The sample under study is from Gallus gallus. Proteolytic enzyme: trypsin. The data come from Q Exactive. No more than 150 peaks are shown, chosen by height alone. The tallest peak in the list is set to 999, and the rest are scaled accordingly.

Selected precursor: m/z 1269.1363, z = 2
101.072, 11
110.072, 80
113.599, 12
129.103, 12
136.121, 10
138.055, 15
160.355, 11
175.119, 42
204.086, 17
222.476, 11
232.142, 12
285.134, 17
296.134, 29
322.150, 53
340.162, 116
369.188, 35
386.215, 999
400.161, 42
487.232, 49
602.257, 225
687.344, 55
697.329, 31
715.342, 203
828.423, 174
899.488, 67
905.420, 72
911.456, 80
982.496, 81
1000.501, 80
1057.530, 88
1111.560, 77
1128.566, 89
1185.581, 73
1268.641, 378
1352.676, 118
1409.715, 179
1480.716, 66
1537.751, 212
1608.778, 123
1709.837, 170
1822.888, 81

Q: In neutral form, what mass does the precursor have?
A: That works out to 2536.258 Da: (m/z − 1.00728) × 2.

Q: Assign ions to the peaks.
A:
ion	m/z
Imm-H	110.072
y1	175.119
y2	232.142
internal-HF	285.134
b3-H2O	322.150
b3	340.162
y4-NH3	369.188
y4	386.215
internal-HFD	400.161
b4	487.232
b5	602.257
a6	687.344
b6-H2O	697.329
b6	715.342
b7	828.423
y9	899.488
b8-H2O	911.456
b9-H2O	982.496
b9	1000.501
b10	1057.530
y11	1111.560
b11	1128.566
b12	1185.581
y14	1352.676
y15	1409.715
y16	1480.716
y17	1537.751
y18	1608.778
y19	1709.837

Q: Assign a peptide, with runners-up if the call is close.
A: TTHFDILTAGAGPGSPDVVVTDPGGR
Posterior probability: 99%

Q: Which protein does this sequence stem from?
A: Filamin (Q90WF1), residues 387 to 412.

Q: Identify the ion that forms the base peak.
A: The peak at m/z 386.215 comes from y4, that is, the last 4 residues (PGGR), charge 1+.

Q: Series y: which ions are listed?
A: y1, y2, y4, y9, y11, y14, y15, y16, y17, y18 and y19.

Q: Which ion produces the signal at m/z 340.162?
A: m/z 340.162 is labelled b3, which refers to the first 3 residues (TTH), charge 1+.